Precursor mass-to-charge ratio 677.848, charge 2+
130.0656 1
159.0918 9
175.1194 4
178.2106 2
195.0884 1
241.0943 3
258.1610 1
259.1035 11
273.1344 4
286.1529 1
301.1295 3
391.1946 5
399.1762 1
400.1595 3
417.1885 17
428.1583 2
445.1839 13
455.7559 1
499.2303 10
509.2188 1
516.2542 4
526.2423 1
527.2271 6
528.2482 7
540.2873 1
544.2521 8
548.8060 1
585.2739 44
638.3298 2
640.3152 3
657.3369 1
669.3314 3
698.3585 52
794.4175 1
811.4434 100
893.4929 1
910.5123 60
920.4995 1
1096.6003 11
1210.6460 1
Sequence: GSNWVILGHSER - confident
Molecular formula: C59H91N19O18 | Monoisotopic mass: 1353.6789 Da | Matched intensity: 94% | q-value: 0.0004 | Precursor neutral mass: 1353.681 Da
What each peak is:
m/z 159.0918: imm(W)
m/z 175.1194: y1
m/z 195.0884: int(GH)
m/z 241.0943: b3-H2O
m/z 259.1035: b3
m/z 273.1344: int(NW-CO)
m/z 286.1529: y2-H2O
m/z 301.1295: int(NW)
m/z 391.1946: y3
m/z 417.1885: a4
m/z 428.1583: b4-NH3
m/z 445.1839: b4
m/z 455.7559: y8^2
m/z 516.2542: a5
m/z 526.2423: b5-H2O
m/z 527.2271: b5-NH3
m/z 528.2482: y4
m/z 540.2873: y9-NH3^2
m/z 544.2521: b5
m/z 585.2739: y5
m/z 640.3152: b6-NH3
m/z 657.3369: b6
m/z 669.3314: p-NH3^2
m/z 698.3585: y6
m/z 794.4175: y7-NH3
m/z 811.4434: y7
m/z 893.4929: y8-NH3
m/z 910.5123: y8
m/z 1096.6003: y9
m/z 1210.6460: y10

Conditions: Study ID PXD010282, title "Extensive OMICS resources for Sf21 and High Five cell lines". The study's record names Spodoptera frugiperda and Trichoplusia ni. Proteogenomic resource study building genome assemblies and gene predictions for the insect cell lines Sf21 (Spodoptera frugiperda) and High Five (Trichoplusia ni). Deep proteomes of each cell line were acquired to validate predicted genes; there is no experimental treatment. The sample: strain: High Five; material: cells; extract: tryptic peptides, high pH reversed-phase prefractionated; method: MaxQuant Andromeda peak list, HCD FTMS. Digest: trypsin. Peaks come from MaxQuant's processed lists, in which most multiply charged fragments are given as 1+.